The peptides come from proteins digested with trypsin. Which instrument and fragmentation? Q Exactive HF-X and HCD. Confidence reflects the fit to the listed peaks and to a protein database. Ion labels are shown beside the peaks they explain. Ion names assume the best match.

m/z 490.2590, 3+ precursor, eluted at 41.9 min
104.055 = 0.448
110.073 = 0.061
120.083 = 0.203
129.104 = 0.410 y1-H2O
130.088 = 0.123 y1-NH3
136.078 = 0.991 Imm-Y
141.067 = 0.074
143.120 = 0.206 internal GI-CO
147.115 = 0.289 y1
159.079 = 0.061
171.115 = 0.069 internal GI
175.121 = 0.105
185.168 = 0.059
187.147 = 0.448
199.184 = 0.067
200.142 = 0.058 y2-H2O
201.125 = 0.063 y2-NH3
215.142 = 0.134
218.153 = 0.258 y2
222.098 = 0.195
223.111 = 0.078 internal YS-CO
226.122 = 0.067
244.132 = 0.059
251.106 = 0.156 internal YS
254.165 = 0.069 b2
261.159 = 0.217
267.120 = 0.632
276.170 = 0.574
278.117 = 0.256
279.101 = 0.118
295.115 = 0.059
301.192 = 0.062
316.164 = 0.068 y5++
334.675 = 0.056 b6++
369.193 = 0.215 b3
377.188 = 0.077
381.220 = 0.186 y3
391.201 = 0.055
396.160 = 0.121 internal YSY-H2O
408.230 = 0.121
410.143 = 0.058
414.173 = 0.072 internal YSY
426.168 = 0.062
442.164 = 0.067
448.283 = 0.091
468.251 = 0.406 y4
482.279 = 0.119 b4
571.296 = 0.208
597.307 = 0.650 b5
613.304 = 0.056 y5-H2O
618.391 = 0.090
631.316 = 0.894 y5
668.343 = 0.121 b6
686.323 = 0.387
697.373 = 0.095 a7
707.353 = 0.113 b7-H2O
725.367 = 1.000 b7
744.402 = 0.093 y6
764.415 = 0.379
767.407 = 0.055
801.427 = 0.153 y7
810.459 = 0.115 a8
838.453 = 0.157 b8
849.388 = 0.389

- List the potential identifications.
  RPDLDAGIYSYAK
Certainty: 99%
Could also be: -
Looks chimeric with: MYDYFNK, charge 2, m/z 490.72; its peaks: y2 261.159, b2 295.115, y3 408.230, b3 410.143, y4 571.296, y5 686.323, y6 849.388